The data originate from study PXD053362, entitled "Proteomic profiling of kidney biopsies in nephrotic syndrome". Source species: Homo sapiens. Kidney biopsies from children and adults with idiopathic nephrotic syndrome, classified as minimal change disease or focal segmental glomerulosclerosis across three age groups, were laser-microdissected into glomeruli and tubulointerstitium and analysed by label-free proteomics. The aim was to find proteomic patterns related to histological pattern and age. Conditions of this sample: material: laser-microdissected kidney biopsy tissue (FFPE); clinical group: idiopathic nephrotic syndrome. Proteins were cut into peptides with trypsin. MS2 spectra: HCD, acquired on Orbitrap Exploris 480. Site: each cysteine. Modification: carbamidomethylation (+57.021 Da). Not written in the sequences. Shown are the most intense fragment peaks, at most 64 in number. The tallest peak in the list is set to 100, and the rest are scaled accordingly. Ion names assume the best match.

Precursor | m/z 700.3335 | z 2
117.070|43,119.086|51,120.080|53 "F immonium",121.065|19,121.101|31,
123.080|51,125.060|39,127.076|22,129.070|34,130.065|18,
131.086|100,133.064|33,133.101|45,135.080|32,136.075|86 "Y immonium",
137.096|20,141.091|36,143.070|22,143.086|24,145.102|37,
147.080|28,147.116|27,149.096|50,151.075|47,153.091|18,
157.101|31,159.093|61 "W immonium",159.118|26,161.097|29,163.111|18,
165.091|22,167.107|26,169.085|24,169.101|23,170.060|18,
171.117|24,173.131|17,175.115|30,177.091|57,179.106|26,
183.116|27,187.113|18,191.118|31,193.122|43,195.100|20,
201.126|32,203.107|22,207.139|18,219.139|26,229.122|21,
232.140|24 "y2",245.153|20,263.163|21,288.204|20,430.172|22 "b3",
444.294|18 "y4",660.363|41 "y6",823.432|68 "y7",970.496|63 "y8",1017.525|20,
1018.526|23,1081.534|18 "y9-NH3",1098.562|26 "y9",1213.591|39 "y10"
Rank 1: WDQFYSEVLGR - 0.99
Formula: C65H90N16O19 | Precursor mass error: -3.1 ppm | Backbone bonds with an ion: 7 of 10 | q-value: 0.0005 | Order not fixed by the main ion series: S6-E7, V8-L9, G10-R11